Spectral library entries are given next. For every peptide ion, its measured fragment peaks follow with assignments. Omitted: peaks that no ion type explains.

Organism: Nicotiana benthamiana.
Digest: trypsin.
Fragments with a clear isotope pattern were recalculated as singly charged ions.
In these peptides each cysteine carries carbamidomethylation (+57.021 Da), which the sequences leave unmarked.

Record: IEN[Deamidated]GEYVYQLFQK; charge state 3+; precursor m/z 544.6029
101.07 = 81 immonium Q | 102.06 = 36 immonium E | 120.08 = 136 immonium F |
129.10 = 65 y_1-H2O | 130.09 = 62 y_1-NH3 | 136.08 = 999 immonium Y |
147.11 = 110 y_1 | 173.06 = 21 int. N[Deamidated]G | 215.14 = 85 a_2 |
243.13 = 69 b_2 | 257.16 = 70 y_2-H2O | 258.14 = 121 y_2-NH3 |
275.17 = 90 y_2 | 276.13 = 75 int. FQ | 284.09 = 22 int. EN[Deamidated]G-H2O |
292.13 = 144 int. YQ | 293.11 = 21 int. EY | 302.10 = 118 int. EN[Deamidated]G |
387.19 = 21 a_4 | 389.22 = 32 int. QLF | 405.21 = 98 y_3-NH3 |
415.18 = 21 b_4 | 422.24 = 207 y_3 | 431.14 = 29 int. EN[Deamidated]GE |
465.16 = 102 int. N[Deamidated]GEY | 526.21 = 20 b_5-H2O | 535.32 = 271 y_4 |
646.35 = 139 y_5-NH3 | 663.38 = 175 y_5 | 679.29 = 86 a_6 |
689.28 = 37 b_6-H2O | 707.29 = 118 b_6 | 806.36 = 70 b_7 |
809.42 = 39 y_6-NH3 | 826.45 = 427 y_6 | 925.52 = 44 y_7
Estimated confidence: probable

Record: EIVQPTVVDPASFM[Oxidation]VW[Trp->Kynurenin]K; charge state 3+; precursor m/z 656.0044
101.07 = 107 immonium Q | 120.08 = 236 immonium F | 129.10 = 152 y_1-H2O |
130.09 = 94 y_1-NH3 | 147.11 = 210 y_1 | 159.09 = 118 immonium W |
169.10 = 137 y_2^2 | 171.11 = 61 int. PT-CO | 181.10 = 84 int. PT-H2O |
199.11 = 65 int. PT | 215.10 = 139 int. VD | 215.14 = 281 a_2 |
228.13 = 283 int. VQ | 243.13 = 194 b_2 | 280.17 = 126 int. PTV-H2O |
298.18 = 89 int. PTV | 314.17 = 61 int. VVD | 324.19 = 203 b_3-H2O |
337.19 = 101 y_2 | 342.20 = 66 b_3 | 397.24 = 61 int. PTVV |
452.25 = 84 b_4-H2O | 470.26 = 123 b_4 | 512.27 = 384 int. PTVVD |
583.29 = 71 y_4 | 649.30 = 69 int. PASFM[Oxidation]V | 650.35 = 176 b_6-H2O |
730.36 = 96 y_5 | 749.42 = 111 b_7-H2O | 753.39 = 157 y_6-CH4SO |
767.43 = 133 b_7 | 817.39 = 395 y_6 | 824.43 = 77 y_7-CH4SO |
888.43 = 198 y_7 | 921.48 = 263 y_8-CH4SO | 985.48 = 999 y_8 |
1036.51 = 71 y_9-CH4SO | 1100.51 = 187 y_9
Estimated confidence: probable